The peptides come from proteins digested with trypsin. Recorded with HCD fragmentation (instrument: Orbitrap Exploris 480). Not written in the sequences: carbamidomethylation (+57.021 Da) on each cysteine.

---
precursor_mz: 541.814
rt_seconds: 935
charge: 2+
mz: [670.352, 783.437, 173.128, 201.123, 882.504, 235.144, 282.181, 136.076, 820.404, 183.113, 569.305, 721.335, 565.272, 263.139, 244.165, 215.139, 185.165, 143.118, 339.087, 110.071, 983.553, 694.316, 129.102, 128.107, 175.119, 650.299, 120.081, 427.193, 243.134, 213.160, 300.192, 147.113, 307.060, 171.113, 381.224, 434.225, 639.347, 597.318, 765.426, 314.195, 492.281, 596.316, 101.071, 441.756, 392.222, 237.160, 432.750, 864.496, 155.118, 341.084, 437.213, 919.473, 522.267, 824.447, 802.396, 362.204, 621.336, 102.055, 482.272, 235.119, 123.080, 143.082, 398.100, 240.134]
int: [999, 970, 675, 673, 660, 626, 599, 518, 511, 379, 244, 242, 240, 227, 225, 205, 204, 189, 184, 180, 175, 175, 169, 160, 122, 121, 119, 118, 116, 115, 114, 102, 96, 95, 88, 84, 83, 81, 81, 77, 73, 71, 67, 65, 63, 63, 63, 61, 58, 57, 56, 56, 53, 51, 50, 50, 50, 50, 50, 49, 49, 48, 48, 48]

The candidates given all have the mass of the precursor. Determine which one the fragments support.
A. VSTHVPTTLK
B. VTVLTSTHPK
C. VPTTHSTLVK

B (VTVLTSTHPK). Count the b and y ions that match: 4 for A, 14 for B and 3 for C.

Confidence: 0.99
Peak assignments: immonium H 110.07; y1-H2O 129.10; y1 147.11; a2 173.13; b2-H2O 183.11; internal VL-CO 185.17; b2 201.12; internal VL 213.16; internal LT 215.14; internal HP 235.12; y2 244.17; b3-H2O 282.18; b3 300.19; y3 381.22; y7 2+ 392.22; internal TSTH 427.19; y8-H2O 2+ 432.75; y8 2+ 441.76; y4 482.27; y9 2+ 492.28; y5 569.31; y6 670.35; y7-H2O 765.43; y7 783.44; y8-H2O 864.50; y8 882.50; y9 983.55
Looks chimeric with: YVVATDGTEK (2+, m/z 541.77): b2 263.14; y4 434.23; y6 650.30; y7 721.34; y8 820.40; y9 919.47